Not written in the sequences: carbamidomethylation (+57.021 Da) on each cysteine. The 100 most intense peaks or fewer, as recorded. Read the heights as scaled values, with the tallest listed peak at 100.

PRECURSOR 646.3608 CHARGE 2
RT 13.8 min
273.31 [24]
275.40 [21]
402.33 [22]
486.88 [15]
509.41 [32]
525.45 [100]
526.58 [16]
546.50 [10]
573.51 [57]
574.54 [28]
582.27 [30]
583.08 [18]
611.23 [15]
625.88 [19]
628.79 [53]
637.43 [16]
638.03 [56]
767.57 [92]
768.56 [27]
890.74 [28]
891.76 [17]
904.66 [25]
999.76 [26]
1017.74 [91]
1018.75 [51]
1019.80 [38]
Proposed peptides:
  SGKEHIDHIKK (99%)
Share of listed intensity explained: 70% | Bonds covered: 6 of 10 | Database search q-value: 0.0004 | Source protein: Caveolae-associated protein 4 (Cavin4, A2AMM0) | Position in protein: 189-199 | Order taken from the database: S1-K3, H5-D7
Fragment assignments: y2 = 275.40, y4 = 525.45, y7 = 890.74, b3 = 273.31, b4 = 402.33, b7 = 767.57, b8 = 904.66, b9 = 1017.74, b9++ = 509.41, b10++ = 573.51, b9-H2O = 999.76, prec-H2O++ = 637.43, y4 M+1 = 526.58, b7 M+1 = 768.56, y7 M+1 = 891.76, b9 M+1 = 1018.75

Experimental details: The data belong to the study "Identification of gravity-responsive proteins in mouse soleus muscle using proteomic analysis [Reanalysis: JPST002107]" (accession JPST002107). Sample: Mus musculus. Proteins were cut into peptides with trypsin. Acquired on LTQ Orbitrap Elite with CID. Fragments were measured at unit resolution, so match them within 0.5 m/z.